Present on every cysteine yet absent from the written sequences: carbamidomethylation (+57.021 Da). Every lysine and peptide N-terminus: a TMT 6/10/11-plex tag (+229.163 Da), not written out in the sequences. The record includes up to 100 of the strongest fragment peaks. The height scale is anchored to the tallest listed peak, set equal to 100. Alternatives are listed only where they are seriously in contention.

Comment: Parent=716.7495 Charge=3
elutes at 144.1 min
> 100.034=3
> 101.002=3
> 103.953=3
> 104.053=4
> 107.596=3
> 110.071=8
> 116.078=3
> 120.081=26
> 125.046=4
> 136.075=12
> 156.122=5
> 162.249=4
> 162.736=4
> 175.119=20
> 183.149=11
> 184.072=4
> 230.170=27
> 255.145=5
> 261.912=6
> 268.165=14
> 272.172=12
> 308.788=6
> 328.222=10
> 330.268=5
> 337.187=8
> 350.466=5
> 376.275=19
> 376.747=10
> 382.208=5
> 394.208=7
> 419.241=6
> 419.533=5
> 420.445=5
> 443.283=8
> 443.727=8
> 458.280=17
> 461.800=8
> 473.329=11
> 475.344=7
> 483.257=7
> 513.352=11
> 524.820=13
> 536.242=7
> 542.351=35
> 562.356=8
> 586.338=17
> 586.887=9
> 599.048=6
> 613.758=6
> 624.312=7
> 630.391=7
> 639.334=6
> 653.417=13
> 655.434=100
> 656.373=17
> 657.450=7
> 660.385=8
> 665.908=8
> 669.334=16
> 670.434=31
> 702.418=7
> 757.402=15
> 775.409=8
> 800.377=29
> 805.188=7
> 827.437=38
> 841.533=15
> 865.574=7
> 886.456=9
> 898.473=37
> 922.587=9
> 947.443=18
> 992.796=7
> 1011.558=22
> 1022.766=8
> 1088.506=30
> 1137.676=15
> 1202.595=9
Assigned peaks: y1 (175.119), y6 (656.373), y8 (827.437), y9 (898.473), y10 (1011.558), b2 (443.283), b3 (542.351), b4 (655.434), b6 (865.574), b7 (922.587), b10 (1137.676), int(PLG) (268.165), int(GNPL) (382.208), int(PLGSGA) (483.257), tag ion (230.170)
Hits:
1) VNVLPLGSGAIAGNPLGVDR, 99%
Modified residues: only the fixed ones | Formula: C92[13C]4H163N26[15N]O28 | Theoretical neutral mass: 2147.2265 Da | Explained intensity: 38% | Taxon: Felis catus | Precursor neutral mass: 2147.227 Da

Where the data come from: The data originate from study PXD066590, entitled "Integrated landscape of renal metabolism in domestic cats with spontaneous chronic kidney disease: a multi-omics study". This sample is of Felis catus origin. Sample details: material: kidney medulla. Digestion was done with trypsin. Data acquired on Orbitrap Fusion Lumos.